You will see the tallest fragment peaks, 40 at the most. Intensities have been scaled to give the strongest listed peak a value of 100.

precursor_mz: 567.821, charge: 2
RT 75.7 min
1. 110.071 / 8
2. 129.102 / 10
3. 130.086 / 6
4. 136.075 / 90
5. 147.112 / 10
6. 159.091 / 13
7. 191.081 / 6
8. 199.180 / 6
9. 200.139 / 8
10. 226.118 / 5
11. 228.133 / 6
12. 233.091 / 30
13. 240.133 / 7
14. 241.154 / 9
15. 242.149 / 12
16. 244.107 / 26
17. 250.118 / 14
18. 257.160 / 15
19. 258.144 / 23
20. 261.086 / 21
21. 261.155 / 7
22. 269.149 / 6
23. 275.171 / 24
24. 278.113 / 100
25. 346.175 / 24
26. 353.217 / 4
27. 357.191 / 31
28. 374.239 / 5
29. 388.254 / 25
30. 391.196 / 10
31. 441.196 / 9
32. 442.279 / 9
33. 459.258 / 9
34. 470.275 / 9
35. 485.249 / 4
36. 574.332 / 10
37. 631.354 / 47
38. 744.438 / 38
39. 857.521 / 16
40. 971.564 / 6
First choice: YNIIGWLQK, probability 99%
Chemical formula: C55H83N13O13
Calculated mass: 1133.6233 Da
Share of listed intensity explained: 80%
Backbone bonds with an ion: 8 of 8
Protein's organism: Homo sapiens
Measured neutral mass: 1133.627 Da
Assigned peaks: [(129.102, "y(1)-H2O"), (130.086, "y(1)-NH3"), (136.075, "imm(Y)"), (147.112, "y(1)"), (159.091, "imm(W)"), (200.139, "internal NI-CO"), (228.133, "internal NI"), (242.149, "internal LQ"), (244.107, "internal GW"), (250.118, "a(2)"), (257.160, "y(2)-H2O"), (258.144, "y(2)-NH3"), (261.086, "b(2)-NH3"), (275.171, "y(2)"), (278.113, "b(2)"), (357.191, "internal IGW"), (388.254, "y(3)"), (391.196, "b(3)"), (470.275, "internal IIGW"), (485.249, "internal GWLQ"), (574.332, "y(4)"), (631.354, "y(5)"), (744.438, "y(6)"), (857.521, "y(7)"), (971.564, "y(8)")]

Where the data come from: Organism: Homo sapiens. The fragmentation method was HCD.